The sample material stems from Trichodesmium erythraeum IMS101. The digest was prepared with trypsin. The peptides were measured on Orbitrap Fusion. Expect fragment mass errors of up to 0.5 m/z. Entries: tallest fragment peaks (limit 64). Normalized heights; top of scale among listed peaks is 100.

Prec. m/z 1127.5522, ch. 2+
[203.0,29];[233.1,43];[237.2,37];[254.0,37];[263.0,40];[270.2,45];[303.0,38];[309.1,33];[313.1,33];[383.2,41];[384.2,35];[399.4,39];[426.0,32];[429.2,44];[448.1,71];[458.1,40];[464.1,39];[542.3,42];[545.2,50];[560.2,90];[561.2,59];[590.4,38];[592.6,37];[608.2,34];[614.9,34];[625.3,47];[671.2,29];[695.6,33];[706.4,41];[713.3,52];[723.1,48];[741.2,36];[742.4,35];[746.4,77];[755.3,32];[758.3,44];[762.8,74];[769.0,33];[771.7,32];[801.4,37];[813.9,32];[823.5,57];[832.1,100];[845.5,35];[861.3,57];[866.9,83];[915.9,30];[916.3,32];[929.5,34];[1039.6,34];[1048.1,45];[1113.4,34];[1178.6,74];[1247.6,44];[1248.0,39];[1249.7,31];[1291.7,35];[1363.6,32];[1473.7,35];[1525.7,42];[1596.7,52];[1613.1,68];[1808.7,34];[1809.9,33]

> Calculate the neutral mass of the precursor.
2253.090 Da, from (m/z − 1.00728) × 2.

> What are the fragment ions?
y_5 560.2; y_7 +AD 746.4; y_8 +D 861.3; y_11 +GFI 1178.6; y_12 +L 1291.7; y_14 +YA 1525.7; y_15 +A 1596.7; b_3 +M[+15.9949]WN 448.1; b_4 +P 545.2; b_16 1808.7; b_16 isotope 1809.9

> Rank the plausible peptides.
M[+15.9949]WNPIAYALGFIDADNISAR, 0.99